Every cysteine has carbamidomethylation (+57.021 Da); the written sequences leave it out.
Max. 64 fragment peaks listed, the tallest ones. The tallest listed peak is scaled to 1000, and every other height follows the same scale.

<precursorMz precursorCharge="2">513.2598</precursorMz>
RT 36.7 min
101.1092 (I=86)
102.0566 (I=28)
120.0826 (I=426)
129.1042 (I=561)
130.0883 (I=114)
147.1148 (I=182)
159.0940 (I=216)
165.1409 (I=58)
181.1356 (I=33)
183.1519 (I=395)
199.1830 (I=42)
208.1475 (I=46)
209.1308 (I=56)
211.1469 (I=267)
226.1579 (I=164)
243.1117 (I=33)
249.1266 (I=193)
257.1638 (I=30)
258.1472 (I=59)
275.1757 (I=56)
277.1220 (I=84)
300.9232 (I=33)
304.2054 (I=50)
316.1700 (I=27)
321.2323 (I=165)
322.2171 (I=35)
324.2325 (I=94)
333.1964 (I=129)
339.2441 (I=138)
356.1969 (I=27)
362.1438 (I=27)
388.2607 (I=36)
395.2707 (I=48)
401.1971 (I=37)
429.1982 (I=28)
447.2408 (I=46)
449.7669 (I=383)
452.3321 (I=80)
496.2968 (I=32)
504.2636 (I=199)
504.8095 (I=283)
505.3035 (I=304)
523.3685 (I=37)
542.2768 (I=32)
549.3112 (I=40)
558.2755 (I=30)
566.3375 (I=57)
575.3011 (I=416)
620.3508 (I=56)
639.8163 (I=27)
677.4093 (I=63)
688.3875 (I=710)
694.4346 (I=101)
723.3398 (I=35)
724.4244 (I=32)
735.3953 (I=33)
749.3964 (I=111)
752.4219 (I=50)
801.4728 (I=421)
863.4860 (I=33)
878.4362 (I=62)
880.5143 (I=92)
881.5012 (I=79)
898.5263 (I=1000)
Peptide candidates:
#1 FEETMIQK (confidence 99%)
Precursor mass error: +14.7 ppm
Intensity explained: 24%
Backbone bonds with an ion: 6 of 7
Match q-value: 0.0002
Protein: Transketolase (tkt, A0AAW9JZU0)
Protein positions: 295-302
Ion assignments: 129.1042 y1-H2O, 120.0826 imm F, 249.1266 a2, 147.1148 y1, 130.0883 y1-NH3, 749.3964 y6, 101.1092 imm K, 277.1220 b2, 878.4362 y7, 258.1472 y2-NH3, 275.1757 y2, 620.3508 y5, 388.2607 y3, 257.1638 y2-H2O, 102.0566 imm E
Likely also present: KPIIAGNWK (2+), giving 226.1579 b2, 333.1964 y2, 339.2441 b3, 447.2408 y3, 452.3321 b4, 504.2636 y4, 523.3685 b5, 575.3011 y5, 688.3875 y6, 694.4346 b7, 801.4728 y7, 880.5143 b8, 898.5263 y8

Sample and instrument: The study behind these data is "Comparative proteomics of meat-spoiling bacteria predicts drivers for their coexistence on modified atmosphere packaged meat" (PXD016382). Sample conditions: material: bacterial cells; medium: meat simulation medium; time: exponential growth phase. The protease used was trypsin. Fragmentation by HCD; spectra measured on Q Exactive HF-X.